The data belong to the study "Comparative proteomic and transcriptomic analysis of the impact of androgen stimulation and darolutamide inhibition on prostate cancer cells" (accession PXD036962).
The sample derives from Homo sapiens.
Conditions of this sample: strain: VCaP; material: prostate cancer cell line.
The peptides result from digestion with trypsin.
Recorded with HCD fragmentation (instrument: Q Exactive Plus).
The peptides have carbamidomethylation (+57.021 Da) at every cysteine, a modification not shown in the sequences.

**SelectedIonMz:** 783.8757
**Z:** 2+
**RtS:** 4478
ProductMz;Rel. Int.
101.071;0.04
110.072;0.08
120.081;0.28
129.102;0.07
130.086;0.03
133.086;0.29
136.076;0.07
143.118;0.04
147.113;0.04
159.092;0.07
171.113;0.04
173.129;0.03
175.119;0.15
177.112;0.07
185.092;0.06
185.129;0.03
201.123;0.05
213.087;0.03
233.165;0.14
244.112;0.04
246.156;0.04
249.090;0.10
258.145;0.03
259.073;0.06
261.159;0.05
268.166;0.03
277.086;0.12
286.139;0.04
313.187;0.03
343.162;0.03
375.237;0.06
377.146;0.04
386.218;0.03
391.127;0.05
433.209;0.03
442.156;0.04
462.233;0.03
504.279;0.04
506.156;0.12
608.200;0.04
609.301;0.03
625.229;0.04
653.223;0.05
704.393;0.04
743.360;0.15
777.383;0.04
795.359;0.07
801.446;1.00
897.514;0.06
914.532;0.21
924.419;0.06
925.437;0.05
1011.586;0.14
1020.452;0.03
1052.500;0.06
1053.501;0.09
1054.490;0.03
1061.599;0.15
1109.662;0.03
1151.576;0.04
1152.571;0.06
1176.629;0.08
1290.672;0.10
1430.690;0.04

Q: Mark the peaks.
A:
801.446 → y7
120.081 → imm(F)
914.532 → y8
175.119 → y1
1061.599 → y9
233.165 → int FL-CO
277.086 → b2
506.156 → b4
249.090 → a2
1290.672 → y11
1176.629 → y10
375.237 → y3
897.514 → y8-NH3
259.073 → b2-H2O
185.092 → int PS
261.159 → int FL
653.223 → b5
201.123 → int SL
391.127 → b3
504.279 → y4
377.146 → int NDF
625.229 → a5
704.393 → y6
442.156 → b4-CH4SO
173.129 → int SL-CO
213.087 → b2-CH4SO

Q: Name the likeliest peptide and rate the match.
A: M(ox)ENDFLPSLELSR
Posterior probability: 99%

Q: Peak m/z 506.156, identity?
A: Peak at m/z 506.156, assigned b4: the first 4 residues (MEND), charge 1+.

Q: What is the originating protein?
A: Inositol polyphosphate 5-phosphatase OCRL (OCRL, Q01968), residues 557 to 569.

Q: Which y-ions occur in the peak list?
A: y1, y3, y4, y6, y7, y8, y9, y10 and y11.